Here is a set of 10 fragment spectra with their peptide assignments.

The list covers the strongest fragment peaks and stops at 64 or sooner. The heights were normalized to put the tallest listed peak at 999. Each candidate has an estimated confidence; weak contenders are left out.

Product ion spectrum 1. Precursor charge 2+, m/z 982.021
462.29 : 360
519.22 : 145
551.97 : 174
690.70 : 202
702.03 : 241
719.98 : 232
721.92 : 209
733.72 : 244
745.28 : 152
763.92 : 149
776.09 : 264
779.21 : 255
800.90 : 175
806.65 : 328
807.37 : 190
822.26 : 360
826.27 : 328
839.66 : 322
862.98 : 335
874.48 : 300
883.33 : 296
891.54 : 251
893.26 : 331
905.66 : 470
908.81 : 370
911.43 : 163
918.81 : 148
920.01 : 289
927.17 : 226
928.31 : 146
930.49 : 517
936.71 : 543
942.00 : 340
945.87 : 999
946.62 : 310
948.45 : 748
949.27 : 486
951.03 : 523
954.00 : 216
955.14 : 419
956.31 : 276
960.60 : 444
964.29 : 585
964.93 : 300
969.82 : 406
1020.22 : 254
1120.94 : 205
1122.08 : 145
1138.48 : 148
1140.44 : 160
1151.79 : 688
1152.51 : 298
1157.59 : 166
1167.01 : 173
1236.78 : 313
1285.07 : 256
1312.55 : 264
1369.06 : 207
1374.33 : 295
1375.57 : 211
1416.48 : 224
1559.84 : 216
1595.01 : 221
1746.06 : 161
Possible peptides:
1. NTISLLVAGSNSSSLDSVAK: 90%
Elemental formula: C82H143N23O32 | Bonds covered: 5 of 19 | Protein match: Electron transfer flavoprotein alpha/beta-subunit N-terminal domain-containing protein (KP509_06G043900, A0A8T2UKC5) | Residues whose order the peaks leave open: N1-A8, G9-S12, S13-L15, S17-V18, A19-K20
Explained peaks:
| m/z | ion |
|---|---|
| 519.22 | y5 |
| 806.65 | y8 |
| 1151.79 | y12 |
| 1157.59 | b12 |
| 1559.84 | b16 |
| 1746.06 | b18 |

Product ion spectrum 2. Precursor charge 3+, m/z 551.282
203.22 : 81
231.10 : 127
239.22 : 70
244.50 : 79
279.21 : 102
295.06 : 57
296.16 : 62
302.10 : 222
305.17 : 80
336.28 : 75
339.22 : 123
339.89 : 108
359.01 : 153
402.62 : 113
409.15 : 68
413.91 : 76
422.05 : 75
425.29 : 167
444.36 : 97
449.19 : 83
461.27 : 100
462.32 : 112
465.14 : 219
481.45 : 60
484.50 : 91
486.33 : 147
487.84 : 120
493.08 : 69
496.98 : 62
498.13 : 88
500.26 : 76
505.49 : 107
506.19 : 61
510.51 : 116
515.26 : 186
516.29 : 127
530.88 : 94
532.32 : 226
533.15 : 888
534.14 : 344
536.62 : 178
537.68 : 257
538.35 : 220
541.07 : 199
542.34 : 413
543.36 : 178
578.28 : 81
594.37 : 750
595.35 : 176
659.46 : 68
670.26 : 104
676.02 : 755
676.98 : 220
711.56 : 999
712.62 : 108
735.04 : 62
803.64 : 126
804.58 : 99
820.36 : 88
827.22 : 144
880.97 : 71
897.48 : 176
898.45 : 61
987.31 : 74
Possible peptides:
1. DDAYLDRPALEFVK: 90%
Elemental formula: C75H114N18O24 | Bonds covered: 5 of 13 | Protein match: Guanosine nucleotide diphosphate dissociation inhibitor (KP509_05G086400, A0A8T2UNJ2) | Residues whose order the peaks leave open: D6-R7, P8-K14
Explained peaks:
| m/z | ion |
|---|---|
| 803.64 | y7 |
| 402.62 | y7^2 |
| 537.68 | y9^2 |
| 359.01 | y9^3 |
| 594.37 | y10^2 |
| 676.02 | y11^2 |
| 711.56 | y12^2 |
| 231.10 | b2 |
| 302.10 | b3 |
| 465.14 | b4 |
| 578.28 | b5 |
| 425.29 | b7^2 |
| 500.26 | b9-18^2 |
| 203.22 | a2 |

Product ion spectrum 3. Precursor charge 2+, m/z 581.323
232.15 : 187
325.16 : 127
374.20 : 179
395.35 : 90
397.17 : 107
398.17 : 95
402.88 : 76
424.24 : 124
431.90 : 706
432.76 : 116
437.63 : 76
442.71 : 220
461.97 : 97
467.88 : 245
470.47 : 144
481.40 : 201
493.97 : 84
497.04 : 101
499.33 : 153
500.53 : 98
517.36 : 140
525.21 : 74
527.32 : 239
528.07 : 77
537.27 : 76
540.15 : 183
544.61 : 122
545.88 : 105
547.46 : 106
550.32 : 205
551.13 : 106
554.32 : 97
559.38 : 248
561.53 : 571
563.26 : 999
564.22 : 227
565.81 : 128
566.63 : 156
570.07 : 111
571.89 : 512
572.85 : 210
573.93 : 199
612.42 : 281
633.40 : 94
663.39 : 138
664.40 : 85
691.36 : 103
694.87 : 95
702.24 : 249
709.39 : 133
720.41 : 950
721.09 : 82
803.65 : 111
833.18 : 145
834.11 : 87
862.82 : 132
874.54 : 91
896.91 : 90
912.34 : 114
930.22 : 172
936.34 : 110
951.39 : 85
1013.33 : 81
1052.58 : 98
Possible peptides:
1. GAVTIGINGFGR: 99%
Elemental formula: C51H84N16O15 | Bonds covered: 6 of 11 | Protein match: Glyceraldehyde-3-phosphate dehydrogenase (KP509_13G026600, A0A8T2TGG8) | Residues whose order the peaks leave open: G1-A2, T4-I5, N8-F10, G11-R12
Explained peaks:
| m/z | ion |
|---|---|
| 232.15 | y2 |
| 550.32 | y5 |
| 663.39 | y6 |
| 720.41 | y7 |
| 467.88 | y9^2 |
| 517.36 | y10^2 |
| 499.33 | b6 |
| 612.42 | b7 |
| 424.24 | b5-18 |
| 481.40 | b6-18 |
| 709.39 | b8-17 |
| 571.89 | precursor-18^2 |

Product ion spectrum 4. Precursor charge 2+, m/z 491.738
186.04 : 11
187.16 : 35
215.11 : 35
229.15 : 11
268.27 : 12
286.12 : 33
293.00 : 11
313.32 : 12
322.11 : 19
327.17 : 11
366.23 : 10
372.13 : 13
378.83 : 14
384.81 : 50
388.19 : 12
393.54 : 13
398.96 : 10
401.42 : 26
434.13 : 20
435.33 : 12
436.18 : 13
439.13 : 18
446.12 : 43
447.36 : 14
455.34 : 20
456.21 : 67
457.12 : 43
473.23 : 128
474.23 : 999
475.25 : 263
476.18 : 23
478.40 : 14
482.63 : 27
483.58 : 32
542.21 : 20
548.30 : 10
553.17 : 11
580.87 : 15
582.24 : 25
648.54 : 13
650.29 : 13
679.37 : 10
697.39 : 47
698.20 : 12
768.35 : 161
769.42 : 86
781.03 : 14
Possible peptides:
1. DVADFIM(ox)R: 99%
Elemental formula: C42H67N11O14S | Bonds covered: 4 of 7 | Protein match: Aminotransferase class I/classII large domain-containing protein (KP509_25G051100, A0A8T2RS63) | Residues whose order the peaks leave open: F5-R8
Explained peaks:
| m/z | ion |
|---|---|
| 582.24 | y4 |
| 697.39 | y5 |
| 768.35 | y6 |
| 384.81 | y6^2 |
| 434.13 | y7^2 |
| 215.11 | b2 |
| 286.12 | b3 |
| 187.16 | a2 |
| 482.63 | precursor-18^2 |
| 698.20 | y5+i |
| 769.42 | y6+i |

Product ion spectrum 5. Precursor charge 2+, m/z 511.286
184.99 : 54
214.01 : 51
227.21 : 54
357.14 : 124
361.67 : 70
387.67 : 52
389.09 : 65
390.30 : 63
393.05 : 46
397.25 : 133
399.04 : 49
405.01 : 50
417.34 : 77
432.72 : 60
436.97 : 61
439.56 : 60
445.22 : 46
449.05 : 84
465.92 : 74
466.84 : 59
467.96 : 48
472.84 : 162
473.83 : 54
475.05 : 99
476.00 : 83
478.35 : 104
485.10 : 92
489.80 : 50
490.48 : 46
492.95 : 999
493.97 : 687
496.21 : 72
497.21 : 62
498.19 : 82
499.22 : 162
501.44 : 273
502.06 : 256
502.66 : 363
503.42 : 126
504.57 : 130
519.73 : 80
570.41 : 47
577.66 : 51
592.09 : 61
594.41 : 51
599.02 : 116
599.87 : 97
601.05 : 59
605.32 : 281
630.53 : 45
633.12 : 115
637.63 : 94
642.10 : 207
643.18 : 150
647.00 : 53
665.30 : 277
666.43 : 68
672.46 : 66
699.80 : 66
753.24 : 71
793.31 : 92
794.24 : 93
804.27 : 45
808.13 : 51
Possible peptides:
1. LDQYLLTR: 90%
Elemental formula: C46H76N12O14 | Bonds covered: 3 of 7 | Protein match: Translation elongation factor EF1B beta/delta subunit guanine nucleotide exchange domain-containing protein (KP509_32G024000, A0A8T2QT91) | Residues whose order the peaks leave open: L1-D2, Y4-L5, L6-R8
Explained peaks:
| m/z | ion |
|---|---|
| 389.09 | y3 |
| 665.30 | y5 |
| 793.31 | y6 |
| 397.25 | y6^2 |
| 357.14 | b3 |
| 633.12 | b5 |
| 485.10 | y4-17 |
| 666.43 | y5+i |

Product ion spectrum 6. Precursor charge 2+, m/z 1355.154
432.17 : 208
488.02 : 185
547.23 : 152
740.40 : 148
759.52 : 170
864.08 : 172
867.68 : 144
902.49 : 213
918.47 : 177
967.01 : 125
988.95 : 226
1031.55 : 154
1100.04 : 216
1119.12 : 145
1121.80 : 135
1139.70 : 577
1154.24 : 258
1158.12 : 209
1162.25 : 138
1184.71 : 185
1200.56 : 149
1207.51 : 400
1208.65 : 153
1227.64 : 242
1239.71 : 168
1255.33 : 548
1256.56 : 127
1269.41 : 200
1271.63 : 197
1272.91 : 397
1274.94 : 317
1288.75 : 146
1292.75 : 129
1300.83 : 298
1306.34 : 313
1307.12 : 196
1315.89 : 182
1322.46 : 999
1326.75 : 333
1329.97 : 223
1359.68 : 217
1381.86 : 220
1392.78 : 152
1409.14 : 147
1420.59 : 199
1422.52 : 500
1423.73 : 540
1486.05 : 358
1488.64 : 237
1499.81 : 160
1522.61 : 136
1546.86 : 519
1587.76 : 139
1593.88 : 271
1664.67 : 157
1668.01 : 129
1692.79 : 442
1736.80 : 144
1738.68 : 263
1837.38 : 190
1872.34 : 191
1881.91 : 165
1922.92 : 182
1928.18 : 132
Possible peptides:
1. TVWGSPSDLSSAVGSASFDVVLDNNGK: 90%
Elemental formula: C117H181N31O43 | Bonds covered: 8 of 26 | Protein match: NAD-dependent epimerase/dehydratase domain-containing protein (KP509_26G018800, A0A8T2RKH5) | Residues whose order the peaks leave open: T1-V2, G4-V13, G14-A16, S17-F18, D19-V20, V21-L22, N24-K27
Explained peaks:
| m/z | ion |
|---|---|
| 432.17 | y4 |
| 547.23 | y5 |
| 759.52 | y7 |
| 1207.51 | y11 |
| 1422.52 | y14 |
| 1162.25 | y24^2 |
| 1255.33 | y25^2 |
| 1736.80 | b18 |
| 1326.75 | b14-18 |
| 1922.92 | a20 |
| 1208.65 | y11+i |

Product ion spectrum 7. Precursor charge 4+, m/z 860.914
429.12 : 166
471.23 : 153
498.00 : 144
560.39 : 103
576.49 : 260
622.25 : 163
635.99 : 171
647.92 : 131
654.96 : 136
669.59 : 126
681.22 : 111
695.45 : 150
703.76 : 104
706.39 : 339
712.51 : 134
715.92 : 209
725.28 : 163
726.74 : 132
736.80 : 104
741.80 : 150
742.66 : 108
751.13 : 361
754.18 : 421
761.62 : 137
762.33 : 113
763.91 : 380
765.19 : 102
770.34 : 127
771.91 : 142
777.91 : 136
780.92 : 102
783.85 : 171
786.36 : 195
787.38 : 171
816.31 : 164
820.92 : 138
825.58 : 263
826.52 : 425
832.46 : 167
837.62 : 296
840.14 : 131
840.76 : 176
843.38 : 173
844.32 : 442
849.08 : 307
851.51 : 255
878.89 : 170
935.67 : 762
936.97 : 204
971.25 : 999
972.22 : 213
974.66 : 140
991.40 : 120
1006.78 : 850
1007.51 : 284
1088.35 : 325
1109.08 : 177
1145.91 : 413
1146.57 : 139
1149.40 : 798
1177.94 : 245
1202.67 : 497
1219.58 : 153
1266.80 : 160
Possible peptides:
1. HEGFPYGSYIDYAADNDGSLIISVSSLSPHTK: 90%
Elemental formula: C154H226N38O52 | Bonds covered: 8 of 31 | Protein match: DUF2470 domain-containing protein (KP509_19G075100, A0A8T2SPV9) | Residues whose order the peaks leave open: H1-F4, P5-I10, D17-K32
Explained peaks:
| m/z | ion |
|---|---|
| 820.92 | y16^2 |
| 935.67 | y18^2 |
| 971.25 | y19^2 |
| 647.92 | y19^3 |
| 1006.78 | y20^2 |
| 1088.35 | y21^2 |
| 1145.91 | y22^2 |
| 471.23 | b4 |
| 576.49 | b10^2 |
| 751.13 | b13^2 |
| 786.36 | b14^2 |
| 844.32 | b15^2 |
| 770.34 | b7-18 |

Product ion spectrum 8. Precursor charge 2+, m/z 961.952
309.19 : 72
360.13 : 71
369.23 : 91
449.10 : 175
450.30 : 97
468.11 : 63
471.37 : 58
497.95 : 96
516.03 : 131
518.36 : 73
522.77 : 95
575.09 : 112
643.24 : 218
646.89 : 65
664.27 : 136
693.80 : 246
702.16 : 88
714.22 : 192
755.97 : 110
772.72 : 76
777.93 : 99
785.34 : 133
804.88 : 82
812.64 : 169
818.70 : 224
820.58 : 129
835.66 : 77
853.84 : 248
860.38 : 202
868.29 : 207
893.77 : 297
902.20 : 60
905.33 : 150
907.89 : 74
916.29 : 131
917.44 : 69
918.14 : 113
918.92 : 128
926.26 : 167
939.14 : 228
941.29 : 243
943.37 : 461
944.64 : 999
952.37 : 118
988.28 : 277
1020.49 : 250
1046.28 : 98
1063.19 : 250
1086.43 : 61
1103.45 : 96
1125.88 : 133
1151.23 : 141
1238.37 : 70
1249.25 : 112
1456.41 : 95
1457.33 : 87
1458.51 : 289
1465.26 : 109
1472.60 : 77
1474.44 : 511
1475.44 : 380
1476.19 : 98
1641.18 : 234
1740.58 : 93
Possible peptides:
1. FDPTNVFNQPQSVPVSM(ox): 90%
Elemental formula: C85H127N21O28S | Bonds covered: 6 of 16 | Protein match: FAD-binding PCMH-type domain-containing protein (KP509_01G101000, A0A8T2VME2) | Residues whose order the peaks leave open: F1-P3, T4-N5, F7-N8, P10-V13, P14-M17
Explained peaks:
| m/z | ion |
|---|---|
| 449.10 | y4 |
| 860.38 | y8 |
| 988.28 | y9 |
| 1249.25 | y11 |
| 360.13 | b3 |
| 575.09 | b5 |
| 1063.19 | b9 |
| 1474.44 | b13 |
| 918.14 | b8-17 |
| 1046.28 | b9-17 |
| 1456.41 | b13-18 |
| 1740.58 | b16-17 |
| 1457.33 | b13-18+i |
| 1475.44 | b13+i |

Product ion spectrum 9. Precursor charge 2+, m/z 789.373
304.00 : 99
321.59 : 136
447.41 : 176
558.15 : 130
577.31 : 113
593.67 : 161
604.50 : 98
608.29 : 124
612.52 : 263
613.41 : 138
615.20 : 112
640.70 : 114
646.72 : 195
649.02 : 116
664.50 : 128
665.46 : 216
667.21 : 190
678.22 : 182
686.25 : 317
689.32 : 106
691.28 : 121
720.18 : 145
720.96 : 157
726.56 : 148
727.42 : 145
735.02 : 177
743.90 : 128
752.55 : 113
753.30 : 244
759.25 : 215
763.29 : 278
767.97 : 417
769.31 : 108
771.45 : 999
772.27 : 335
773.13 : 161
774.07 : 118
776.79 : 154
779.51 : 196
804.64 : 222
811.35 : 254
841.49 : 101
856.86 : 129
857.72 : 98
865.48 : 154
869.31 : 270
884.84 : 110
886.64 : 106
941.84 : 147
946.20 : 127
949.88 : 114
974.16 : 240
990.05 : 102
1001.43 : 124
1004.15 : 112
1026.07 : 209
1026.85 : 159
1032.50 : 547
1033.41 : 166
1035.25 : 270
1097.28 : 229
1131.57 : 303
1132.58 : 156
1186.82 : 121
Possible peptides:
1. ADFIVYYEDVDTK: 90%
Elemental formula: C73H104N14O25 | Bonds covered: 4 of 12 | Protein match: Lipoprotein (KP509_39G053700, A0A8T2Q1C1) | Residues whose order the peaks leave open: A1-I4, Y7-E8, D9-K13
Explained peaks:
| m/z | ion |
|---|---|
| 577.31 | y5 |
| 869.31 | y7 |
| 1032.50 | y8 |
| 1131.57 | y9 |
| 447.41 | b4 |
| 1001.43 | b8 |
| 689.32 | y6-17 |
| 1033.41 | y8+i |
| 1132.58 | y9+i |

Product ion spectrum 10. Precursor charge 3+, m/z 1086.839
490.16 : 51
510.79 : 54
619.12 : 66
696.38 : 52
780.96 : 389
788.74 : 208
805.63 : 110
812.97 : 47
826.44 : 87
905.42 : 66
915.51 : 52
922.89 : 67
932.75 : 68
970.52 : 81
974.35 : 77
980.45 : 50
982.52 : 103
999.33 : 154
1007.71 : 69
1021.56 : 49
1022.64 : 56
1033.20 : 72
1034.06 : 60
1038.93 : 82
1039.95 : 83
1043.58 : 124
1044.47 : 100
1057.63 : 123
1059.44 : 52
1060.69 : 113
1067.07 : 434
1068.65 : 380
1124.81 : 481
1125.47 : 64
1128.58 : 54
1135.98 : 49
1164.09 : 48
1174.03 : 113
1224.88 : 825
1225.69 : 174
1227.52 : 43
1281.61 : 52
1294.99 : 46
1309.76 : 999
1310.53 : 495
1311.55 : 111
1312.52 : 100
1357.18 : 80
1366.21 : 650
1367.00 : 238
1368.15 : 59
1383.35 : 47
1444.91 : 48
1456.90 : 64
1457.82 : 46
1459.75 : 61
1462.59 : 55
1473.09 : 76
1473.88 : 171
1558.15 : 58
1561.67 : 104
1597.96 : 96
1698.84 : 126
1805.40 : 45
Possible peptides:
1. ADQGGVIGITVDGEWAEPLTDSDDDKEAAQR: 90%
Elemental formula: C136H212N38O55 | Bonds covered: 10 of 30 | Protein match: Beta-glucosidase (KP509_11G082200, A0A8T2TRM4) | Residues whose order the peaks leave open: A1-Q3, G4-V6, G8-I9, E14-E17, P18-D23, D24-R31
Explained peaks:
| m/z | ion |
|---|---|
| 780.96 | y14^2 |
| 1038.93 | y18^2 |
| 1067.07 | y19^2 |
| 1124.81 | y20^2 |
| 1174.03 | y21^2 |
| 1224.88 | y22^2 |
| 1309.76 | y24^2 |
| 1366.21 | y25^2 |
| 982.52 | y28^3 |
| 1698.84 | b17 |
| 1164.09 | b23^2 |
| 915.51 | y8-17 |
| 1357.18 | y25-18^2 |

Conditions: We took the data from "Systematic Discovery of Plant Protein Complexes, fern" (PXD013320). The sample is from Ceratopteris richardii. Enzyme: trypsin. MS/MS acquired on Orbitrap Fusion. MS2 resolution: low (0.5 m/z tolerance).